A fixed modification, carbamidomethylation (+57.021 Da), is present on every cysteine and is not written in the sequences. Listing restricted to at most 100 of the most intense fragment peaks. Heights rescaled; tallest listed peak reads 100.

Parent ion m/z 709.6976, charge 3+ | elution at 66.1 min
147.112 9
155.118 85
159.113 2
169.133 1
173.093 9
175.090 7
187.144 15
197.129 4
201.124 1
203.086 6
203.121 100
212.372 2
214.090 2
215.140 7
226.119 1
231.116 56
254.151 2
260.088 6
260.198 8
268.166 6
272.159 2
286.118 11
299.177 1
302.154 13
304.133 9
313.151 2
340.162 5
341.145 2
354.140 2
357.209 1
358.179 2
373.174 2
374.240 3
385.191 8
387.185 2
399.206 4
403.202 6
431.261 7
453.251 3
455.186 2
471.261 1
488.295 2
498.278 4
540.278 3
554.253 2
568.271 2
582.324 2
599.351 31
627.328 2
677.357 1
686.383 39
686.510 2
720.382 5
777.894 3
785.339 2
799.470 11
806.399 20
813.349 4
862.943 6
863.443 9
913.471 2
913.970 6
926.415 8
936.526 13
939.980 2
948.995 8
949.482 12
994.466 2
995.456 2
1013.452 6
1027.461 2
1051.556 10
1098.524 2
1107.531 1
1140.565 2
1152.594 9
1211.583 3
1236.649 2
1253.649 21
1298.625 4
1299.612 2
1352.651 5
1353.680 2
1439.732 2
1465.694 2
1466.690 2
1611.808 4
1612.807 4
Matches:
1. VMATLGDSVTTDHISPAGNIK (confidence 99%)
Modifications: none | Elemental formula: C90H151N25O32S | Error: +1.5 ppm | Explained intensity: 71% | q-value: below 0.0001 | Order taken from the database: V1-M2, S8-V9, P16-A17
Fragment assignments: 147.112 [y1], 260.198 [y2], 374.240 [y3], 431.261 [y4], 599.351 [y6], 686.383 [y7], 799.470 [y8], 936.526 [y9], 1051.556 [y10], 1152.594 [y11], 1253.649 [y12], 627.328 [y12²⁺], 1439.732 [y14], 720.382 [y14²⁺], 777.894 [y15²⁺], 1611.808 [y16], 806.399 [y16²⁺], 862.943 [y17²⁺], 913.471 [y18²⁺], 948.995 [y19²⁺], 231.116 [b2], 302.154 [b3], 403.202 [b4], 357.209 [y3-NH3], 582.324 [y6-NH3], 939.980 [y19-H2O²⁺], 385.191 [b4-H2O], 498.278 [b5-H2O], 203.121 [a2], 173.093 [internal AT], 175.090 [internal MA-CO], 187.144 [internal TL-CO], 197.129 [internal TL-H2O], 201.124 [internal VT], 203.086 [internal MA], 215.140 [internal TL], 226.119 [internal PAG], 254.151 [internal TLG-H2O], 260.088 [internal GDS], 272.159 [internal TLG], 304.133 [internal MAT], 313.151 [internal SPAG], 340.162 [internal PAGN], 354.140 [internal TDH], 373.174 [internal LGDS], 387.185 [internal TLGD], 455.186 [internal TTDH], 863.443 [y17²⁺ iso1], 1612.807 [y16 iso1]

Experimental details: Species of origin: Microbacterium sp. Sample details: strain: Viu2A. Proteolysis was carried out with trypsin. Tandem mass spectra were obtained on Q Exactive HF.